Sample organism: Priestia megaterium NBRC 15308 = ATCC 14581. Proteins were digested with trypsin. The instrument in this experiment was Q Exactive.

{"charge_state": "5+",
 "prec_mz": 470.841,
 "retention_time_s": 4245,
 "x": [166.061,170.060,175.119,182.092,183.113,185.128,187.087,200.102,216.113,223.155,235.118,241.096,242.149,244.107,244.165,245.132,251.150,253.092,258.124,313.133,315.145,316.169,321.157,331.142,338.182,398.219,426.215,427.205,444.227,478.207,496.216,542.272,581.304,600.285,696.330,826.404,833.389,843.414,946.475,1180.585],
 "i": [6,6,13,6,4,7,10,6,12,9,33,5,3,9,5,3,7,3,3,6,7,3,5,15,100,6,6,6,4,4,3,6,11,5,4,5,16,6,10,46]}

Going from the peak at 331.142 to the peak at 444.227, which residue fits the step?
The interval measures 113.085 and matches leucine or isoleucine (L/I), residue mass 113.084.

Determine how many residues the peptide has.
Number of residues: 20.

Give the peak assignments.
338.182: y2, 1180.585: y9, 235.118: internal-PH, 833.389: y6, 331.142: b3, 175.119: y1, 216.113: internal-GW-CO, 581.304: y4, 946.475: y7, 244.107: internal-GW, 223.155: internal-HI-CO, 251.150: internal-HI, 315.145: internal-AGW, 185.128: internal-LA, 426.215: b4-H2O, 182.092: b2-H2O, 313.133: b3-H2O, 427.205: b4-NH3, 542.272: y8++, 200.102: b2, 600.285: internal-PHIHD, 321.157: y2-NH3, 444.227: b4, 696.330: y5, 242.149: internal-LAG, 258.124: internal-WA, 496.216: internal-HDKD, 245.132: internal-MI, 253.092: internal-HD, 316.169: internal-AMI

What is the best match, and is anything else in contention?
{"QAMILAGWALDPHIHDKDYR": "99%"}

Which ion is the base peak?
Assignment for m/z 338.182: y2, i.e. the last 2 residues (YR), charge 1+.

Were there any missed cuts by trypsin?
The number of missed sites is 1: after K17.

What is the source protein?
Cobalt-precorrin-4 C(11)-methyltransferase (cbiF, O87696), residues 220 to 239 (not unique: other genes encoding it, 1).